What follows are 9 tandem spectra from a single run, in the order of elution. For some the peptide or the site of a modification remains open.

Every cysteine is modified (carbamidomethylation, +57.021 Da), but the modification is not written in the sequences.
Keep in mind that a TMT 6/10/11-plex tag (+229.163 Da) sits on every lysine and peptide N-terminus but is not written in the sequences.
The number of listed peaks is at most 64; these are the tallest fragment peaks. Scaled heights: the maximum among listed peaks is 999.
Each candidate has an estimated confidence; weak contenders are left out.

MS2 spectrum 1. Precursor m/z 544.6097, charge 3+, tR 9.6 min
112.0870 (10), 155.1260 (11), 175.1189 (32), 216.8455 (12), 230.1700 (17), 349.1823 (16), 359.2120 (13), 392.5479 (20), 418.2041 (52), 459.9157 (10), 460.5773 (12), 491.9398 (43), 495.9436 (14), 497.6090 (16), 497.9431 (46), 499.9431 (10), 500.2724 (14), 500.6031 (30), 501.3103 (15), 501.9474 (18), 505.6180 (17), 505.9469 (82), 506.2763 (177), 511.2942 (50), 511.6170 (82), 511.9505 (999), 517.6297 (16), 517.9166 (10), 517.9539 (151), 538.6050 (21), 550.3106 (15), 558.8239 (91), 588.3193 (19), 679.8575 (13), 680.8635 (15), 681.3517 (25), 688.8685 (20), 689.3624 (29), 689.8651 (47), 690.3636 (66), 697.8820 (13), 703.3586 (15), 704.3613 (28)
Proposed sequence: EKREDS(ph)SSR (prob. 90%); EKREDSS(ph)SR (prob. 5%)
Ions assigned (first sequence):
precursor-H3PO4^3+: 511.9505
b5^2+: 558.8239
y4-H3PO4: 418.2041
y1: 175.1189
precursor-H2O^3+: 538.6050
y8-H3PO4^2+: 588.3193
whole tag: 230.1700
y3: 349.1823
b4^2+: 501.3103
b5-NH3^2+: 550.3106
b1: 359.2120
Imm-R-NH3: 112.0870

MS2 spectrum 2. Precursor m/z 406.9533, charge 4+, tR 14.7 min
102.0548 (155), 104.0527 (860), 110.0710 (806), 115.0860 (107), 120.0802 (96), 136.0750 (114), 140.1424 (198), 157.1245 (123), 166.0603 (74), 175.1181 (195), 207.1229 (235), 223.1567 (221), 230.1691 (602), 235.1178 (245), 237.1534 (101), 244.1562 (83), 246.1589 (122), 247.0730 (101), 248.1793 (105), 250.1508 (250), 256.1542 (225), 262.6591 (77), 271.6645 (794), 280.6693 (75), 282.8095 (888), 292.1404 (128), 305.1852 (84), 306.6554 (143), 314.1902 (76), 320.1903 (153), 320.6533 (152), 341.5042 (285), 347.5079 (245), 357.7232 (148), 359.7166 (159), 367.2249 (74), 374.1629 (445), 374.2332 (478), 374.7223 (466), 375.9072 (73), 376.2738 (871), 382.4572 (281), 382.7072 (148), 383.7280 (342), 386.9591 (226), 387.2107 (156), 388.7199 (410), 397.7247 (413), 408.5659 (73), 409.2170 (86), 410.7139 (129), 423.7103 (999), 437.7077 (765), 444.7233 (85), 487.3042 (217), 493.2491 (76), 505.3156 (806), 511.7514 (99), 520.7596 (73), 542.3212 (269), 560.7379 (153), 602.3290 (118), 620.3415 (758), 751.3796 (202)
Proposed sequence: RSS(ph)PHMDEK (prob. 90%); RS(ph)SPHMDEK (prob. 10%)
Ions assigned (first sequence):
y1: 376.2738
Imm-M: 104.0527
y2: 505.3156
Imm-H: 110.0710
b3-H3PO4^2+: 271.6645
b5^2+: 437.7077
y3: 620.3415
whole tag: 230.1691
b7^3+: 374.1629
b5-H3PO4^2+: 388.7199
precursor-H3PO4^4+: 382.4572
b3-H3PO4: 542.3212
int(PH): 235.1178
int(PH-CO): 207.1229
y2-H2O: 487.3042
y4: 751.3796
Imm-E: 102.0548
b4-H3PO4^2+: 320.1903
b7^2+: 560.7379
b3^2+: 320.6533
precursor-H3PO4^4+ M+1: 382.7072
b5^3+: 292.1404
y3-H2O: 602.3290
b2^2+: 237.1534
int(MD): 247.0730
b7-H3PO4^2+: 511.7514
y5^2+: 444.7233
y2-H2O^2+: 244.1562
y6^2+: 493.2491

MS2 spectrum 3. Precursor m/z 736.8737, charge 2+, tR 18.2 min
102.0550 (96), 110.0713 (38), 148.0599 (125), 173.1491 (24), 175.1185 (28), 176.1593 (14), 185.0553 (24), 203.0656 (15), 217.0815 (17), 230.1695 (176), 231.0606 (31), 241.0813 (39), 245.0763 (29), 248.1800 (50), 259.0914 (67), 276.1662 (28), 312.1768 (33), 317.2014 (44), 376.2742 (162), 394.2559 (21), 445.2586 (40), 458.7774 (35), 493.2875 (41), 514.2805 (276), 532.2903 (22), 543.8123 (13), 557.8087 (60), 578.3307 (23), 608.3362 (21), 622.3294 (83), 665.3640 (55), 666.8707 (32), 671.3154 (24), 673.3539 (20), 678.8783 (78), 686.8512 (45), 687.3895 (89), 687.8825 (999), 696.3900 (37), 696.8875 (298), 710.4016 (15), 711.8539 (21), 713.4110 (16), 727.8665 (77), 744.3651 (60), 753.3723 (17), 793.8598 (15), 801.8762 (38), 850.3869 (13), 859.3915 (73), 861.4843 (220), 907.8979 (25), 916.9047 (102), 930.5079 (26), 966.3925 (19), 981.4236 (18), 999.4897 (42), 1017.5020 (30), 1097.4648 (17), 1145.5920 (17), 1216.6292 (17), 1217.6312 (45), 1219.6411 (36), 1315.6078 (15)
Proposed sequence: SQS(ph)PVSSDK (prob. 99%)
Ions assigned:
precursor-H3PO4^2+: 687.8825
b3-H3PO4: 514.2805
y6: 861.4843
whole tag: 230.1695
y1: 376.2742
precursor-H2O^2+: 727.8665
y4: 665.3640
b1: 317.2014
b8-H3PO4: 999.4897
b2: 445.2586
y7-H3PO4: 930.5079
int(SD-H2O): 185.0553
y3: 578.3307
b8: 1097.4648
int(SD): 203.0656
b5-H3PO4: 710.4016

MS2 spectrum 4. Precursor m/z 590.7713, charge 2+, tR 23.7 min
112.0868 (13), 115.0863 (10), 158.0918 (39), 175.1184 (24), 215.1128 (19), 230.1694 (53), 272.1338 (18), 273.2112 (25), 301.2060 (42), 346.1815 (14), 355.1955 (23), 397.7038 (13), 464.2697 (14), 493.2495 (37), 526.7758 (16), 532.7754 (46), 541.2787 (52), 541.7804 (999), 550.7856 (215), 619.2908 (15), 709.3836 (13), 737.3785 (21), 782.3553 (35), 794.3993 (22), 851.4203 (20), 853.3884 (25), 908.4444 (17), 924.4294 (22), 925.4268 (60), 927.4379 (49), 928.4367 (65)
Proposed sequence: AYGS(ph)FGGGR (prob. 99%)
Ions assigned:
precursor-H3PO4^2+: 541.7804
whole tag: 230.1694
b1: 301.2060
y1-NH3: 158.0918
y5: 493.2495
y8-H3PO4: 782.3553
a1: 273.2112
y1: 175.1184
b6-H3PO4: 794.3993
b5-H3PO4: 737.3785
b7-H3PO4: 851.4203
y2-NH3: 215.1128
y3-NH3: 272.1338
b8-H3PO4: 908.4444
y7-H3PO4: 619.2908
y4: 346.1815
b2: 464.2697
Imm-R-NH3: 112.0868

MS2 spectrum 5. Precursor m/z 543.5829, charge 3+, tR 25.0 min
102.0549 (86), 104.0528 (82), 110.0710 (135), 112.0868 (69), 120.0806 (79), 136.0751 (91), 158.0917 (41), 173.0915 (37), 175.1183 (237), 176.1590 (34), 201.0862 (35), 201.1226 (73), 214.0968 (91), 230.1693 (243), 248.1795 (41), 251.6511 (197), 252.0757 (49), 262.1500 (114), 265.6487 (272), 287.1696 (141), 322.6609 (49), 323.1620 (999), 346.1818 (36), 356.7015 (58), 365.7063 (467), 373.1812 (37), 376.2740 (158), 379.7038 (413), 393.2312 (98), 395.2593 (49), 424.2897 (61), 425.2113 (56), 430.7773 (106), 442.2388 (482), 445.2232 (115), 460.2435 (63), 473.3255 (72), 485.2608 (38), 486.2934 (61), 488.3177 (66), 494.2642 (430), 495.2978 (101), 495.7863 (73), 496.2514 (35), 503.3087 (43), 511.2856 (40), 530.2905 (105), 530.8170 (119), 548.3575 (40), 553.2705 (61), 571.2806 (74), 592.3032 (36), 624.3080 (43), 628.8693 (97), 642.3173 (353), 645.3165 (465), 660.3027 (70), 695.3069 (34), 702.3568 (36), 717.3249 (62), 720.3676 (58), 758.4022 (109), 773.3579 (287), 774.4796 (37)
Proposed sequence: YHDIMAEPT(ph)SR (prob. 90%); YHDIMAEPTS(ph)R (prob. 10%)
Ions assigned (first sequence):
b3^2+: 323.1620
y4-H3PO4: 442.2388
b3: 645.3165
b4^2+: 379.7038
y6-H3PO4: 642.3173
y7-H3PO4: 773.3579
b2^2+: 265.6487
whole tag: 230.1693
y1: 175.1183
Imm-H: 110.0710
b5^2+: 445.2232
y2: 262.1500
b4: 758.4022
b2: 530.2905
b1: 393.2312
Imm-Y: 136.0751
Imm-E: 102.0549
Imm-M: 104.0528
y5-H3PO4: 571.2806
Imm-R-NH3: 112.0868
y1-NH3: 158.0917
int(AE-CO): 173.0915
int(AE): 201.0862

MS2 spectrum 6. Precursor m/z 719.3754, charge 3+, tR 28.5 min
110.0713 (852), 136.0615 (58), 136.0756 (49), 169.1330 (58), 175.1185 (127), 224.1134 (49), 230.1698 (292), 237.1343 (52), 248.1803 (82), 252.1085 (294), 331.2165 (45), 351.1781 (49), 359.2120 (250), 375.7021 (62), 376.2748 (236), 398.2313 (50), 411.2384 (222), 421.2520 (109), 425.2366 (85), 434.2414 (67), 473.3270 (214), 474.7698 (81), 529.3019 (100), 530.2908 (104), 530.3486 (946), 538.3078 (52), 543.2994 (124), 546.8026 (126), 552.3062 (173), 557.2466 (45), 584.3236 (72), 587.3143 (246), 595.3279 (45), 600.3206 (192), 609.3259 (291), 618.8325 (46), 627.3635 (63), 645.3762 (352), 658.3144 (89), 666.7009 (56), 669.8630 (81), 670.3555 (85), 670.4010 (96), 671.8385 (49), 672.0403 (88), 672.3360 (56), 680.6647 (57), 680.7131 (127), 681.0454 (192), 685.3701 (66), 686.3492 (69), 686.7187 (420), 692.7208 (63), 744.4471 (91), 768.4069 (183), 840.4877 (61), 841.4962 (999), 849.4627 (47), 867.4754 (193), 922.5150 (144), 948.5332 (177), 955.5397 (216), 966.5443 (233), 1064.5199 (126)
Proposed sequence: EPQTT(ph)VVHNPVDGPK (prob. 95%)
Ions assigned:
y6: 841.4962
y3: 530.3486
Imm-H: 110.0713
precursor-H3PO4^3+: 686.7187
y4: 645.3762
int(HN): 252.1085
whole tag: 230.1698
b9-H3PO4^2+: 609.3259
b1: 359.2120
y1: 376.2748
b7-H3PO4: 966.5443
y7: 955.5397
y2: 473.3270
b6-H3PO4: 867.4754
b5-H3PO4: 768.4069
b8-H3PO4^2+: 552.3062
y8^2+: 546.8026
b7: 1064.5199
y6^2+: 421.2520
y5: 744.4471
b9^2+: 658.3144
b3: 584.3236
b4: 685.3701
y4-H2O: 627.3635
int(VH): 237.1343
int(VHN): 351.1781
int(HN-CO): 224.1134
a1: 331.2165

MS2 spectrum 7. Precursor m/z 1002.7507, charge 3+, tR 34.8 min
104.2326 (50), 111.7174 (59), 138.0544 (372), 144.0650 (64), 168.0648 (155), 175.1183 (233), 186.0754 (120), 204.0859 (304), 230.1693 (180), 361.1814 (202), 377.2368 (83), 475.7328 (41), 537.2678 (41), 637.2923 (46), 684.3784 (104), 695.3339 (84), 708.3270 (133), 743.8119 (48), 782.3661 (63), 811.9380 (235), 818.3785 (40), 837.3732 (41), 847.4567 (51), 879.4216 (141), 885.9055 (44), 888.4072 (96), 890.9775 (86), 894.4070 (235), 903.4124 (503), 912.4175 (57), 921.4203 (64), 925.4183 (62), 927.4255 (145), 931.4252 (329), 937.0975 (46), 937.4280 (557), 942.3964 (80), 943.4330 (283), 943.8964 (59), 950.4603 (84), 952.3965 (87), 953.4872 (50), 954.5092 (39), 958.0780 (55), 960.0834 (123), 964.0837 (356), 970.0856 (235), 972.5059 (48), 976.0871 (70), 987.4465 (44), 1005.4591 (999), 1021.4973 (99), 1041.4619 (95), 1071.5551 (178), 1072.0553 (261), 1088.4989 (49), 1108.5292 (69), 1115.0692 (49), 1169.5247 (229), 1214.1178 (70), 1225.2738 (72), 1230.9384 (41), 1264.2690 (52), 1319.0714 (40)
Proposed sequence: FCSASCVQPSS(ph)GRST(ph)PAEAFEGER (prob. 40%); FCSASCVQPS(ph)SGRST(ph)PAEAFEGER (prob. 30%); FCSASCVQPSSGRS(ph)T(ph)PAEAFEGER (prob. 15%); FCSASCVQPSS(ph)GRS(ph)TPAEAFEGER (prob. 5%)
Ions assigned (first sequence):
y9: 1005.4591
precursor-H3PO4^3+: 970.0856
y1: 175.1183
b8: 1169.5247
y3: 361.1814
whole tag: 230.1693
y6: 708.3270
b7: 1041.4619
b15-H3PO4^2+: 952.3965
b4: 695.3339
b1: 377.2368
b6: 942.3964
b5: 782.3661
y10-H3PO4: 1088.4989
y13^2+: 743.8119
y5: 637.2923
y9-H2O: 987.4465
b2: 537.2678
y7: 837.3732
b13-H3PO4^2+: 818.3785

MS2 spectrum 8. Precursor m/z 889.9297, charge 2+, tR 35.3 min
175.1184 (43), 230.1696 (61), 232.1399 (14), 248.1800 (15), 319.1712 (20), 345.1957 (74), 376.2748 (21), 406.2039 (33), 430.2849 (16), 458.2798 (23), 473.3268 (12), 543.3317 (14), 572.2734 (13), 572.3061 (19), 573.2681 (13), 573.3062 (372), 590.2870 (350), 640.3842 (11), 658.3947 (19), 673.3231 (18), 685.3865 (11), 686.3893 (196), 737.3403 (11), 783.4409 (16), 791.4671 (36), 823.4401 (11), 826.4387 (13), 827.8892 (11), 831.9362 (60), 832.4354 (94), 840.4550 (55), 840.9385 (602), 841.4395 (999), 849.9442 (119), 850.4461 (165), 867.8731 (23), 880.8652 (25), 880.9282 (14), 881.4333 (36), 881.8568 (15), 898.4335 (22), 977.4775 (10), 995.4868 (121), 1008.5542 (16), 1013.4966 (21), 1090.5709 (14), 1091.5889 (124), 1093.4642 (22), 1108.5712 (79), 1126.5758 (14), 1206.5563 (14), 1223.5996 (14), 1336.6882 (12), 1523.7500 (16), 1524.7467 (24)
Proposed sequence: DLDLPGPAT(ph)PSSSGR (prob. 99%)
Ions assigned:
precursor-H3PO4^2+ M+1: 841.4395
precursor-H3PO4^2+: 840.9385
b3: 573.3062
y6: 590.2870
b4: 686.3893
b9-H3PO4: 1091.5889
y11-H3PO4: 995.4868
y12-H3PO4: 1108.5712
b1: 345.1957
whole tag: 230.1696
y1: 175.1184
y4: 406.2039
b2: 458.2798
y10-H3PO4: 898.4335
y11: 1093.4642
y3: 319.1712
a4: 658.3947
y7-H3PO4: 673.3231
b5: 783.4409
a2: 430.2849
b8: 1008.5542
precursor-H2O^2+: 880.9282
y13-H3PO4: 1223.5996
y2: 232.1399
y12: 1206.5563
y6-H2O: 572.2734
y14-H3PO4: 1336.6882

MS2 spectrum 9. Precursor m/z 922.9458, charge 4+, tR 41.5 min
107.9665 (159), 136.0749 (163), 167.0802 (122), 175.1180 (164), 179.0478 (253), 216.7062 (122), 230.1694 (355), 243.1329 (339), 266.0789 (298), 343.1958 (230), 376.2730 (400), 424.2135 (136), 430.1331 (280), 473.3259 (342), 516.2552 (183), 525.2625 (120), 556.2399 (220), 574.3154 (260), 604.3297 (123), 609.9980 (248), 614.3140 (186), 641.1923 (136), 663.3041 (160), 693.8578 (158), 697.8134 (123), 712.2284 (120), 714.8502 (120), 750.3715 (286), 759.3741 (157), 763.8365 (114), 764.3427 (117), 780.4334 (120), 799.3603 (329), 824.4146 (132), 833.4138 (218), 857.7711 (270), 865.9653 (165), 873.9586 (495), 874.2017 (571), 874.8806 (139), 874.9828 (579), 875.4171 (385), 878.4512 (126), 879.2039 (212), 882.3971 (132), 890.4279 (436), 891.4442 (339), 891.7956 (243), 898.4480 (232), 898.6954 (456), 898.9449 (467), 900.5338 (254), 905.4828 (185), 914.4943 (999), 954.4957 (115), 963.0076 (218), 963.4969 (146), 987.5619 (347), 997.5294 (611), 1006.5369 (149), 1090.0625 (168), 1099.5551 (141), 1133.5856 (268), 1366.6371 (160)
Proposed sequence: RGDS(ph)YGPSPVSGGAPS(ph)PPLMIEGPGRPPSAPVGR (prob. 50%); RGDSYGPS(ph)PVSGGAPS(ph)PPLMIEGPGRPPSAPVGR (prob. 40%)
Ions assigned (first sequence):
y18^2+: 914.4943
y20-H3PO4^2+: 997.5294
precursor-H3PO4^4+ M+2: 898.9449
precursor-H3PO4^4+ M+1: 898.6954
whole tag: 230.1694
b14^2+: 799.3603
b14-H3PO4^2+: 750.3715
y24-H3PO4^2+: 1133.5856
y12^2+: 574.3154
y18^3+: 609.9980
precursor-H3PO4^4+: 898.4480
b8-H2O^2+: 556.2399
b10-H3PO4^2+: 614.3140
y18-H2O^2+: 905.4828
b8-H3PO4^2+: 516.2552
y23-H3PO4^2+: 1090.0625
y17^2+: 865.9653
y1: 175.1180
Imm-Y: 136.0749
b10^2+: 663.3041
b6-H3PO4^2+: 424.2135
b16-H3PO4^2+: 882.3971
b11-H2O^2+: 697.8134
int(PSPVSG): 525.2625
b13-H3PO4^2+: 714.8502
y8: 780.4334
b13^2+ M+1: 764.3427
b13^2+: 763.8365

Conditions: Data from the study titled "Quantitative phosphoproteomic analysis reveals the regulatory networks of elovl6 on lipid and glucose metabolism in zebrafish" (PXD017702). The sample material stems from Danio rerio. Recorded for this sample: material: liver; extract: IMAC phosphopeptide enrichment; tmt mix: wild type and elovl6 knockout livers. The protein sample was treated with trypsin for digestion. Tandem mass spectra were obtained on Q Exactive Plus by means of HCD fragmentation.